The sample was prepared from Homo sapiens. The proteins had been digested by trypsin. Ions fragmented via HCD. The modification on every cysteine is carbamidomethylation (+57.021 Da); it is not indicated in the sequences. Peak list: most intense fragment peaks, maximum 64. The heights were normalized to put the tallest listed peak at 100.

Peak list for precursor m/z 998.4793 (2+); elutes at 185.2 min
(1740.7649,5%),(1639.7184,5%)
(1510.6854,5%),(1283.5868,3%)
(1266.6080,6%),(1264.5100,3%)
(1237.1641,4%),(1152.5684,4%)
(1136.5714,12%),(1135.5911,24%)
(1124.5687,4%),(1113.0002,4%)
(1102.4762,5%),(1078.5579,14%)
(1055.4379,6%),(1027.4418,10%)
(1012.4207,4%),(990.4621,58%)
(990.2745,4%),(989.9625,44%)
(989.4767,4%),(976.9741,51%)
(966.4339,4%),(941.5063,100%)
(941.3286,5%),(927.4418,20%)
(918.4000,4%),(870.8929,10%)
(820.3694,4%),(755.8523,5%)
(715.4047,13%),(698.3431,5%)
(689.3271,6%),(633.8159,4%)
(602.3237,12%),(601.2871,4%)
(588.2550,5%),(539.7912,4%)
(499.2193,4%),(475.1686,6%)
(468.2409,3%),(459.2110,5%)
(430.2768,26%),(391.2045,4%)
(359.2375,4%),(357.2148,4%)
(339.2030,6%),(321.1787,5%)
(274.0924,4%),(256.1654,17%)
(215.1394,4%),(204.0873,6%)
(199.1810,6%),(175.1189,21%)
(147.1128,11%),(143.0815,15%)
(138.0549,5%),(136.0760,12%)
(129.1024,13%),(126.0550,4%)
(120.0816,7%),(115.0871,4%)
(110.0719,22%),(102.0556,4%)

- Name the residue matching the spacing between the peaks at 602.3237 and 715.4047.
  Subtraction gives 113.0810, which matches the residue mass of leucine or isoleucine (L/I) (113.0841).

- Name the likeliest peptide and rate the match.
  (carb)-VLTEDEMGHPEIGDAIAR (0.99)

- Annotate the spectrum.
  - y9, 941.5063
- parent-17^2 iso1, 990.4621
- parent-17^2, 989.9625
- y4, 430.2768
- y11, 1135.5911
- H immonium, 110.0719
- y1, 175.1189
- y17^2, 927.4418
- b2, 256.1654
- b1, 143.0815
- y10, 1078.5579
- y7, 715.4047
- y6, 602.3237
- y16^2, 870.8929
- b3-18, 339.2030
- y13-18^2, 689.3271
- b9, 1055.4379
- y12, 1266.6080
- TEDE internal, 475.1686
- y14^2, 755.8523
- y15, 1639.7184
- y13^2, 698.3431
- y16, 1740.7649
- LTED internal, 459.2110
- y14, 1510.6854
- y3, 359.2375
- y12^2, 633.8159
- parent-18^2, 989.4767
- y10^2, 539.7912
- y15^2, 820.3694
- LT internal, 215.1394
- a1, 115.0871
- E immonium, 102.0556
- b3, 357.2148
- b5, 601.2871
- b8, 918.4000
- b4-18, 468.2409

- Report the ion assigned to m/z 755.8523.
  That's y14^2 at m/z 755.8523, in other words the last 14 residues (DEMGHPEIGDAIAR), charge 2+.

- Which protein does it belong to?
  Farnesyl pyrophosphate synthase (FDPS, P14324), residues 93 to 110.